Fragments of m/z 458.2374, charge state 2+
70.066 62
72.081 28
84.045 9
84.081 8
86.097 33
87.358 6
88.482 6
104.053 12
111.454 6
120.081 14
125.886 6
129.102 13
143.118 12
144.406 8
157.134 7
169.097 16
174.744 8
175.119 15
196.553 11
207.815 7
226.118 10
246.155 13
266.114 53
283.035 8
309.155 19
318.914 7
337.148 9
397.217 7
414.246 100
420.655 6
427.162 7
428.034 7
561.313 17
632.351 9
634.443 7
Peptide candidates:
- EGPAFPAAR (confidence 0.99)
Modified residues: none | Elemental formula: C41H62N12O12 | Monoisotopic mass: 914.4610 Da | Mass error: -0.8 ppm | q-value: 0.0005 | Source protein: 6-phosphogluconolactonase (PGLS, A0A671XR35) | Protein positions: 212-220 | Species: Sparus aurata | Order not fixed by the main ion series: E1-P3, P6-A7
Fragment ions: immonium P 70.066, immonium E-H2O 84.045, immonium F 120.081, internal-PA 169.097, y1 175.119, internal-GPA 226.118, y2 246.155, b3-H2O 266.114, b4-H2O 337.148, y4-NH3 397.217, y4 414.246, y5 561.313, y6 632.351

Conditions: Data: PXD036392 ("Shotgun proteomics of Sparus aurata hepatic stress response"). Sample from Sparus aurata. Sample conditions: material: liver; trial: overcrowding; time: 54 days. Protein digestion was performed with trypsin. Instrument | Q Exactive.